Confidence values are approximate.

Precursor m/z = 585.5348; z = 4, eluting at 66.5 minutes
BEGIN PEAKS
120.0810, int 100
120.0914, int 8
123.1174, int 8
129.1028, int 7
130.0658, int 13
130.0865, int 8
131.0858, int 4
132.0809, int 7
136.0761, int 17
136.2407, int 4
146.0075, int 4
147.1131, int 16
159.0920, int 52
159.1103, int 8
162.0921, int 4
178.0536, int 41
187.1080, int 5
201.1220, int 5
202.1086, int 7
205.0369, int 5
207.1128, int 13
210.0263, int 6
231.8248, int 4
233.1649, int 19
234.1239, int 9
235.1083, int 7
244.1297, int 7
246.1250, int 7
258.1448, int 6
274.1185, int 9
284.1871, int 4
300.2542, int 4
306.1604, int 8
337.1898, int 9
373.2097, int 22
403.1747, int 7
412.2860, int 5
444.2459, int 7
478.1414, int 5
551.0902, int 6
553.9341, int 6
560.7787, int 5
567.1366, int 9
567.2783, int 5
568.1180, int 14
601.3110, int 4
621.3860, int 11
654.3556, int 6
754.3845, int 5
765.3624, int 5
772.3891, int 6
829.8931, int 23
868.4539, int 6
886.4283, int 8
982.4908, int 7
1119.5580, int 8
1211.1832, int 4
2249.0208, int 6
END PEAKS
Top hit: FSWFIDD(-h2o)VEVHTAQTHAPEK
ID confidence: weak, 50%
Lower-ranked matches: FSWFIDDVE(-h2o)VHTAQTHAPEK - very weak, 20%; FSWFID(-h2o)DVEVHTAQTHAPEK - very weak, 15%; something else - very weak, 15%
Positional isomers that this scan does not fully resolve.
Explained peaks (first sequence): 120.0810 [imm(F)]; 129.1028 [y1-H2O]; 130.0658 [y2-NH3²⁺]; 130.0865 [y1-NH3]; 147.1131 [y1]; 159.0920 [imm(W)]; 187.1080 [y3²⁺]; 207.1128 [a2]; 235.1083 [b2]; 246.1250 [SW-CO internal]; 258.1448 [y2-H2O]; 274.1185 [SW internal]; 373.2097 [y3]; 403.1747 [b3-H2O]; 444.2459 [y4]; 765.3624 [b13²⁺]; 829.8931 [y15²⁺]; 886.4283 [y16²⁺]; 982.4908 [y9]; 1119.5580 [y10]

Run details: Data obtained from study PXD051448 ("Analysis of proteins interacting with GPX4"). The biological material was derived from Homo sapiens. Cells lysed in NP40 buffer with protease/phosphatase inhibitors; 250 µg lysate incubated with anti-Flag magnetic beads, washed, bound proteins resolved by SDS-PAGE; LC-MS/MS on LTQ Orbitrap. Sample conditions: strain: A375; material: cell lysate; genotype: overexpression of Flag-GPX4; extract: anti-Flag immunoprecipitation. The proteins had been digested by trypsin. Peptides were fragmented with HCD and the spectra were recorded on LTQ Orbitrap.